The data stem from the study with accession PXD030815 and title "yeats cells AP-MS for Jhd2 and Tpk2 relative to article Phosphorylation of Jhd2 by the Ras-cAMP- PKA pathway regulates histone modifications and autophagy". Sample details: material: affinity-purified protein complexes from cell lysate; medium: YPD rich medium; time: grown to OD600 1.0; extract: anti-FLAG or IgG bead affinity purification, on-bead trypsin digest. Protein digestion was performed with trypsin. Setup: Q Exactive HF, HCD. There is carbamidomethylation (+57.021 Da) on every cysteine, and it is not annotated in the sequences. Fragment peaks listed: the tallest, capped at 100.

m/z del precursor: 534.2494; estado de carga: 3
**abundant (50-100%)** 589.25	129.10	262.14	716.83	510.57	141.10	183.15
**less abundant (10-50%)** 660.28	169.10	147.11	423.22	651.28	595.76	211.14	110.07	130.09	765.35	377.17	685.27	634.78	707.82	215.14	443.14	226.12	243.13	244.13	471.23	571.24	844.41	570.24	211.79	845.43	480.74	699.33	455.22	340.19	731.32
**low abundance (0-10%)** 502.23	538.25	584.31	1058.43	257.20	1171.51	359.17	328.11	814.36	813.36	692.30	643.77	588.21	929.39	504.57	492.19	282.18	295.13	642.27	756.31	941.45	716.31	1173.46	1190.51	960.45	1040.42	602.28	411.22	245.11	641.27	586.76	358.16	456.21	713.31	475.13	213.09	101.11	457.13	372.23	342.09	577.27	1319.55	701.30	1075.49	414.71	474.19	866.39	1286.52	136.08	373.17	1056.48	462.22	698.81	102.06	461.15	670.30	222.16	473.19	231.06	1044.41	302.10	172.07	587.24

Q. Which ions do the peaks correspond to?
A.
101.11: Imm-K
102.06: Imm-E
129.10: y1-H2O
130.09: y1-NH3
141.10: a2
147.11: y1
169.10: b2
183.15: internal PL-CO
211.14: internal PL
213.09: internal PD
215.14: internal LE-CO
231.06: internal DD
243.13: internal LE
244.13: y2-H2O
245.11: y2-NH3
257.20: internal KK
262.14: y2
282.18: b3
295.13: y5 2+
328.11: internal PDD
340.19: internal PLE
358.16: internal LED
359.17: y6 2+
372.23: internal DKK
377.17: y3
411.22: b4
414.71: y7-NH3 2+
423.22: y7 2+
443.14: internal PDDD
455.22: internal PLED
456.21: internal KPDD
473.19: internal LEDD
474.19: y4-H2O
475.13: internal EDDD
480.74: y8 2+
492.19: y4
510.57: y13 3+
538.25: y9 2+
570.24: internal PLEDD
571.24: y5-H2O
586.76: y10-H2O 2+
589.25: y5
595.76: y10 2+
641.27: b6
651.28: y11-H2O 2+
660.28: y11 2+
670.30: b12 2+
685.27: internal PLEDDD
699.33: y6-H2O
707.82: y12-H2O 2+
716.83: y12 2+
765.35: y13 2+
845.43: y7
866.39: b8-H2O
960.45: y8
1075.49: y9
1190.51: y10
1319.55: y11

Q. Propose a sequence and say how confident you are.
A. APLEDDDKKPDDDK
Match confidence: 0.99